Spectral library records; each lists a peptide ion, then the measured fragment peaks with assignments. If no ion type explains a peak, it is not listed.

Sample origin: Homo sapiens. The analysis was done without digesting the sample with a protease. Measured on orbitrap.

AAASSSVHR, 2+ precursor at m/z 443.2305
110.072 69 Imm-H
115.087 548 a2
143.082 857 b2
159.077 363 int. AS
175.120 174 y1
214.119 176 b3
230.114 27 int. AAS
284.153 36 y5-H2O++
293.159 54 y5++
312.179 107 y2
336.676 144 y6++
363.188 67 y7-H2O++
398.705 65 y8-H2O++
411.247 72 y3
434.228 28 parent-H2O++
498.278 209 y4
585.311 446 y5
672.343 686 y6
725.369 37 y7-H2O
743.377 999 y7
814.418 215 y8
885.452 217 parent
Match probability: 99%

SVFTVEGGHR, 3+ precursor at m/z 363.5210
84.045 30 Imm-E-H2O
102.056 40 Imm-E
110.072 23 Imm-H
120.081 492 Imm-F
159.113 999 a2
173.129 159 int. TV-CO
175.121 122 y1
187.108 140 b2
201.124 70 int. TV
221.129 259 int. FT-CO
231.114 107 int. FT-H2O
249.124 113 int. FT
269.130 29 y5-H2O++
327.668 21 y6++
378.195 24 y7++
426.222 262 y4
537.253 52 y5-H2O
555.265 353 y5
654.333 304 y6
755.380 110 y7
Match probability: 99%